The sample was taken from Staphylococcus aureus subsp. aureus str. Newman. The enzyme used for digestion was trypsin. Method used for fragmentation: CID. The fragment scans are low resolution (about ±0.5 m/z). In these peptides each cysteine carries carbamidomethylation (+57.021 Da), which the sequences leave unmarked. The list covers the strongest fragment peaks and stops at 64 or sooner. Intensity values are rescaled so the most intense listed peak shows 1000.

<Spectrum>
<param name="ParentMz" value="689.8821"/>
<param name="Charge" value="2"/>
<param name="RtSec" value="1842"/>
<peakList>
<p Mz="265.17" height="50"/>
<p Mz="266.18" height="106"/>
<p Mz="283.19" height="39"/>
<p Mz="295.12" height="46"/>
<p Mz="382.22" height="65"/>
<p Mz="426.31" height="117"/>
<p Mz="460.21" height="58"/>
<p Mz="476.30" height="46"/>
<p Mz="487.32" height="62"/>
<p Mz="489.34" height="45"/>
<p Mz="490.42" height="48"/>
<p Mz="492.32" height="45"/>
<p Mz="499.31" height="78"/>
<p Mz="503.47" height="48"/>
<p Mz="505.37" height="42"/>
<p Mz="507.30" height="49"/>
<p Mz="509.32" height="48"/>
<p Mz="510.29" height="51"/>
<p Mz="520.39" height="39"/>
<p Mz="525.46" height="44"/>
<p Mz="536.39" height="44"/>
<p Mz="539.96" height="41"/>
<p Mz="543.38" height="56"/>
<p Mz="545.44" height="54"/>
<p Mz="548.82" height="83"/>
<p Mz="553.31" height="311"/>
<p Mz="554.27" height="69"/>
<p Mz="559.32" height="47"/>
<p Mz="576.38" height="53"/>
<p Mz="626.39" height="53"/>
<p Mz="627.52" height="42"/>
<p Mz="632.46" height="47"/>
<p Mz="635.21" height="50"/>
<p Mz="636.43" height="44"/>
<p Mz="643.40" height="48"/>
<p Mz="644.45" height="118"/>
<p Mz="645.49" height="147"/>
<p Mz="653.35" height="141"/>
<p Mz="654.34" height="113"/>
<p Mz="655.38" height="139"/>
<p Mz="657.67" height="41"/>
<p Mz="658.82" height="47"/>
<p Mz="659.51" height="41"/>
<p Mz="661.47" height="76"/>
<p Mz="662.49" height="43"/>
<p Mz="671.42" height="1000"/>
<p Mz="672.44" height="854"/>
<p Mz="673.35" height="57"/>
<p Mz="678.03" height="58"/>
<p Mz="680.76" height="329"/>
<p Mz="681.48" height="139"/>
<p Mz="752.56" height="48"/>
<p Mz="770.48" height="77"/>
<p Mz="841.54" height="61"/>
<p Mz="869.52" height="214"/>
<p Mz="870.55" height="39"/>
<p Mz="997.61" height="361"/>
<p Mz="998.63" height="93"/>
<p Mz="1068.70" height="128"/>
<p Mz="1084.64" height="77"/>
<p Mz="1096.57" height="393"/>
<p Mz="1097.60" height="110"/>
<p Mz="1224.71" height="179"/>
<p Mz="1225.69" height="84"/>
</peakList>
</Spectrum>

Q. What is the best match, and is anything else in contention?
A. {"R(+10)QPQYSVQVQK(+8)": "confident, 99%"}

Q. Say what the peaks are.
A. y2-18 (265.17), y2-17 (266.18), y2 (283.19), b2 (295.12), y3 (382.22), b7-18^2+ (426.31), b4-17 (503.47), y4 (510.29), b4 (520.39), b9^2+ (548.82), a5 (655.38), p-18^2+ (680.76), b6-18 (752.56), b6 (770.48), b7 (869.52), b7 13C (870.55), b8 (997.61), b8 13C (998.63), a9 (1068.70), y9 (1084.64), b9 (1096.57), b9 13C (1097.60), b10 (1224.71), b10 13C (1225.69)

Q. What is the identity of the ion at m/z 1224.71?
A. m/z 1224.71 is labelled b10, which refers to the first 10 residues (RQPQYSVQVQ), charge 1+.

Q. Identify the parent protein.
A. formate dehydrogenase (NWMN_2210, A0A0H3KA29), residues 958 to 968.

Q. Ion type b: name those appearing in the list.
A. b2, b4, b6, b7, b8, b9 and b10.